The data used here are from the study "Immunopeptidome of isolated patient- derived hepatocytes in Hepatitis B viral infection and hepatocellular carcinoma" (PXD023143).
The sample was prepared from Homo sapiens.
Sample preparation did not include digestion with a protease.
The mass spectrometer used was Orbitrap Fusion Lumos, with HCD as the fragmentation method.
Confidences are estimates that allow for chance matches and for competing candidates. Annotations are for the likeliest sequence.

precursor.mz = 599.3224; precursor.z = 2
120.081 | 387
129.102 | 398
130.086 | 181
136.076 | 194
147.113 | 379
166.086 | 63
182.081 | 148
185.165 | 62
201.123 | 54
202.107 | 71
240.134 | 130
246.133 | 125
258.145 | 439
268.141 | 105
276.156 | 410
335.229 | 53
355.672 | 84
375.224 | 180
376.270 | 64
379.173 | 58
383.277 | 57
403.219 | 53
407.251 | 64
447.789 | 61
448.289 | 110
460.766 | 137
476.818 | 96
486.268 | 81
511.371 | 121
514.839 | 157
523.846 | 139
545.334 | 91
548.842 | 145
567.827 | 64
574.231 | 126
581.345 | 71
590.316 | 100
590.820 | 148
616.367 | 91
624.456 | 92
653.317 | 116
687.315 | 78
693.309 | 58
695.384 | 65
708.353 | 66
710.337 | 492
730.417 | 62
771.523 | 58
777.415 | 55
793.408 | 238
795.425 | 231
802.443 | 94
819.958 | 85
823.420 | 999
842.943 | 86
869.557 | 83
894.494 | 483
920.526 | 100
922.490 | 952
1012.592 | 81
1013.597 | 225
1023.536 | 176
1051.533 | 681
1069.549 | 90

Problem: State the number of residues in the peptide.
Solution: The peptide has 10 residues.

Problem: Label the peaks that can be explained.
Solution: 147.11 is y1 +K, 276.16 is y2 +E, 375.22 is y3 +V, 545.33 is y5 +GL, 616.37 is y6 +A, 802.44 is y7 +W, 268.14 is b2 +[-17.0265]-QR, 653.32 is b5 +QWA, 710.34 is b6 +G, 355.67 is b6^2, 823.42 is b7 +L, 922.49 is b8 +V, 1051.53 is b9 +E, 129.10 is y1-18, 130.09 is y1-17, 258.15 is y2-18, 379.17 is b3-17, 693.31 is b6-17, 795.43 is a7, 894.49 is a8, 1023.54 is a9, 590.32 is prec-18^2

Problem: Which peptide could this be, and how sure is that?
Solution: [-17.0265]-QRQWAGLVEK
How sure: high, 99%

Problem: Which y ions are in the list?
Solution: y1, y2, y3, y5, y6 and y7.